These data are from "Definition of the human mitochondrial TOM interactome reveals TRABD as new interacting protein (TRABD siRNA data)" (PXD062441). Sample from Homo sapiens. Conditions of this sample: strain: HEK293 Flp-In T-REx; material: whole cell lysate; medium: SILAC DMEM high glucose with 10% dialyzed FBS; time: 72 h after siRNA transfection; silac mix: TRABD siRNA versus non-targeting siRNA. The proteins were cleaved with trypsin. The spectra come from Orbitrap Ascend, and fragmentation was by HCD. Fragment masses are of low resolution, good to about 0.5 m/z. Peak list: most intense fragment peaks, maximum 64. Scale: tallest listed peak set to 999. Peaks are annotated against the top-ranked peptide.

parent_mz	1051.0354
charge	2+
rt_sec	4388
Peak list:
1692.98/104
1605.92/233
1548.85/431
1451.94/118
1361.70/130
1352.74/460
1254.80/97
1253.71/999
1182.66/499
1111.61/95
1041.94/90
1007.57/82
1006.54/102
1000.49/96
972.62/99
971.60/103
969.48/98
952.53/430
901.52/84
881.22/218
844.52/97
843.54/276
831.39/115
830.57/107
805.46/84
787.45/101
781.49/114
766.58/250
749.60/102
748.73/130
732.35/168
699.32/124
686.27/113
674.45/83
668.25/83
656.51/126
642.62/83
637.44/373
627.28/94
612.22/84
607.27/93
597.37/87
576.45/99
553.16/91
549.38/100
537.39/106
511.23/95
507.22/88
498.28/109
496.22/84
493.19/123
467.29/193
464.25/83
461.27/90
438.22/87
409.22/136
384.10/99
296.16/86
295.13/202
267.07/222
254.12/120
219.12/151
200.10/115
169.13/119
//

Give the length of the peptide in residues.
Length: 19 residues.

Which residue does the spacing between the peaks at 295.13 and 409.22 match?
The difference is 114.09, which corresponds to asparagine (N), residue mass 114.04.

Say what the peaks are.
254.12: y2 | 467.29: y4 | 637.44: y6 | 766.58: y7 | 952.53: y8 | 1182.66: y10 | 1253.71: y11 | 627.28: y11++ | 1352.74: y12 | 1451.94: y13 | 1548.85: y14 | 1605.92: y15 | 1692.98: y16 | 969.48: y18++ | 295.13: b2 | 409.22: b3 | 496.22: b4 | 553.16: b5 | 732.35: b7-NH3 | 831.39: b8-NH3 | 901.52: b9-H2O | 267.07: a2 | 1041.94: prec-H2O++ | 1254.80: y11 iso1

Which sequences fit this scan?
YMNSGPVVAMVWEGLNVVK(+8.01)
Confidence: confident